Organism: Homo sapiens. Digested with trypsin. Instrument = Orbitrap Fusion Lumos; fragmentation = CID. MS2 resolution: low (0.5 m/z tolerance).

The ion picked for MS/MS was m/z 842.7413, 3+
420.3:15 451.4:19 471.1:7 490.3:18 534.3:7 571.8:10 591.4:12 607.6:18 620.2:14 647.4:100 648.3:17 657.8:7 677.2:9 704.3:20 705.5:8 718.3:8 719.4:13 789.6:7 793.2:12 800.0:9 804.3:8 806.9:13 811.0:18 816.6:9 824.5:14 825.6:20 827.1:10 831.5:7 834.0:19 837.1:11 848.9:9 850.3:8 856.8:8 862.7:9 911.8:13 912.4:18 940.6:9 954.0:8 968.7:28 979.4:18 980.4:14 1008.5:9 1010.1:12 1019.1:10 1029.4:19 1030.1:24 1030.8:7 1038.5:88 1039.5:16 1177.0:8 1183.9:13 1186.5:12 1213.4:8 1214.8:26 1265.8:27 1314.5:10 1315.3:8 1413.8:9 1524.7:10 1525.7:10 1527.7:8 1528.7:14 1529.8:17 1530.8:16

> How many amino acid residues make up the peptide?
Residues: 18.

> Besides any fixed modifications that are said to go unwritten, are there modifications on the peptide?
Yes, the following: a TMTpro tag on the N-terminus and carbamidomethylation on C11.

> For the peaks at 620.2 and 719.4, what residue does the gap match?
Spacing 99.2 -> valine (V), residue mass 99.1.

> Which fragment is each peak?
mz,ion
471.1,y7²⁺
490.3,y3
591.4,y4
620.2,b3
657.8,y10²⁺
704.3,y5
705.5,y5 iso1
719.4,b4
850.3,b5
862.7,b12²⁺
912.4,b13²⁺
940.6,y7
954.0,y15²⁺
968.7,b14²⁺
979.4,b6
980.4,b6 iso1
1010.1,b15-H2O²⁺
1019.1,b15²⁺
1177.0,b17²⁺
1213.4,b8

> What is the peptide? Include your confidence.
[TMTpro]-EADVMEYAVNC[Carbamidomethyl]HVITWER [99%]

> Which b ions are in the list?
b3, b4, b5, b6, b8, b12, b13, b14, b15 and b17.

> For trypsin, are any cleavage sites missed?
No.